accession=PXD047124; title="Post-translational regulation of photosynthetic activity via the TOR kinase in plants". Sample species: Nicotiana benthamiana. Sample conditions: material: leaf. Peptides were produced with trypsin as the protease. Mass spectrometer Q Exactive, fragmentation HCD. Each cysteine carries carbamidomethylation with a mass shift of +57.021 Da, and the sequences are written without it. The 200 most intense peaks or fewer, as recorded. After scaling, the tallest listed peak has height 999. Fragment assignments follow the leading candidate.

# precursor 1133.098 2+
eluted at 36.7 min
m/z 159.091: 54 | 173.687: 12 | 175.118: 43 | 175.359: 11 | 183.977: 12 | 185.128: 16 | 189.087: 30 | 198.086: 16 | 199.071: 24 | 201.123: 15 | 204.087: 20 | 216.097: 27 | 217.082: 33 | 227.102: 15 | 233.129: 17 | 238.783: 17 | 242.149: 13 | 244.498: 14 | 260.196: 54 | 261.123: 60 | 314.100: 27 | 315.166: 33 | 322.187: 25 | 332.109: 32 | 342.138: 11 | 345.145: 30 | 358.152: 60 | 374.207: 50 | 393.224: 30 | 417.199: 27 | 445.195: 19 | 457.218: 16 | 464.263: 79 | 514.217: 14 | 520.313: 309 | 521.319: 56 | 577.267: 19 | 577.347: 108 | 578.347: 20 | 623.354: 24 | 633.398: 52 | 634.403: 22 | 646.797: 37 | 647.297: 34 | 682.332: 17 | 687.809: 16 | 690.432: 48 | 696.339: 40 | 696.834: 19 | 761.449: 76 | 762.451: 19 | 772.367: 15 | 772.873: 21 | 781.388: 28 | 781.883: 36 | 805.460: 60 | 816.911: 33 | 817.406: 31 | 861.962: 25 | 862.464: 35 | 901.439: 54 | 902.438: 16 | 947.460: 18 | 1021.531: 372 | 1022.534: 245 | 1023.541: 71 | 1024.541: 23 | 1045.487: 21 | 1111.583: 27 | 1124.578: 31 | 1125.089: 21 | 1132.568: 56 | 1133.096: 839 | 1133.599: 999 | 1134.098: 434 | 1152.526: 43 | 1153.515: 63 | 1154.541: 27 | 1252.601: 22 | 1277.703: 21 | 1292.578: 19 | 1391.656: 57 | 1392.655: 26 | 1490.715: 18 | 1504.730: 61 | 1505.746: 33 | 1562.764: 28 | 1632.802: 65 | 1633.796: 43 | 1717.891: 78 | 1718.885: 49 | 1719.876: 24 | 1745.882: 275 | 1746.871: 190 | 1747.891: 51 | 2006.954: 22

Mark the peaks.
1133.60  precursor^2+ isotope
1133.10  precursor^2+
1134.10  precursor^2+ 2nd isotope
520.31  y4
1745.88  b16
1746.87  b16 isotope
1717.89  a16
761.45  y7
1632.80  b15
1504.73  b13
1391.66  b12
521.32  y4 isotope
260.20  y2
901.44  b8
633.40  y5
374.21  internal LPY
1718.89  a16 isotope
1633.80  b15 isotope
696.34  b12^2+
646.80  b11^2+
781.88  b14^2+ isotope
862.46  y15^2+ isotope
647.30  b11^2+ isotope
1505.75  b13 isotope
816.91  b15^2+
1124.58  precursor-NH3^2+
817.41  b15^2+ isotope
781.39  b14^2+
1392.66  b12 isotope
861.96  y15^2+
1719.88  a16 2nd isotope
634.40  y5 isotope
1125.09  precursor-NH3^2+ isotope
772.87  b14-NH3^2+
762.45  y7 isotope
1292.58  b11
696.83  b12^2+ isotope
902.44  b8 isotope
687.81  b12-NH3^2+
772.37  b14-H2O^2+
201.12  b2
242.15  internal IGA

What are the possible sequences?
TVQVDRSDYNNVIGALPYLK
Probability: 0.99
Not ruled out: none

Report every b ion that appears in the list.
b2, b8, b11, b12, b13, b14, b15 and b16.

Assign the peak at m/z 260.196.
m/z 260.196 is identified as y2, representing the last 2 residues (LK), charge 1+.

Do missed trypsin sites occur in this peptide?
1, namely after R6.

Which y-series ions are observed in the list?
y2, y4, y5, y7 and y15.